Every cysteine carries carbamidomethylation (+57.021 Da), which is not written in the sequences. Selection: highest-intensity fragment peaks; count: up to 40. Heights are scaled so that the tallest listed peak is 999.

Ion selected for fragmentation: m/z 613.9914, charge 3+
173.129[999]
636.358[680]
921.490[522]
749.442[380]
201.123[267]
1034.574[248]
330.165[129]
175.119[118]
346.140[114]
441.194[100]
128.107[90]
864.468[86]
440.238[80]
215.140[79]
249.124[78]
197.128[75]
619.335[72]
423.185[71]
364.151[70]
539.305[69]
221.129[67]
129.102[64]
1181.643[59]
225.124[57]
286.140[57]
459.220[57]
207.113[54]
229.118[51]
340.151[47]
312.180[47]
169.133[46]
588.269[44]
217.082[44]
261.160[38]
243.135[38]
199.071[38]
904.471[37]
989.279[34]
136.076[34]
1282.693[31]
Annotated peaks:
- 175.119: y1+
- 312.180: y2+
- 440.238: y3+
- 539.305: y4+
- 636.358: y5+
- 749.442: y6+
- 864.468: y7+
- 921.490: y8+
- 1034.574: y9+
- 1181.643: y10+
- 1282.693: y11+
- 201.123: b2+
- 330.165: b3+
- 619.335: y5-NH3+
- 904.471: y8-NH3+
- 173.129: a2+
- 169.133: internal-PV-CO
- 197.128: internal-PV
- 199.071: internal-DT-H2O
- 215.140: internal-EL-CO
- 217.082: internal-DT
- 221.129: internal-TF-CO
- 225.124: internal-EL-H2O
- 229.118: internal-VE
- 243.135: internal-EL
- 249.124: internal-TF
- 261.160: internal-FL
- 286.140: internal-LGD
- 346.140: internal-DTF-H2O
- 364.151: internal-DTF
Proposed peptide: TVELDTFLGDLPVQHR - 99%
PTMs: none
Error: -0.2 ppm
Explained intensity: 89%
Source protein: Actin-modulator (RRG08_012697, A0AAE1DWH0)
Protein positions: 113-128
Neutral mass: 1838.952 Da

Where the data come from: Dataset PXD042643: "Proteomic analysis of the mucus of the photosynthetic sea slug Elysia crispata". The sample analysed here came from Elysia crispata. Experimental condition: material: mucus; time: adult. Proteins were digested with trypsin. Instrument: Q Exactive, HCD.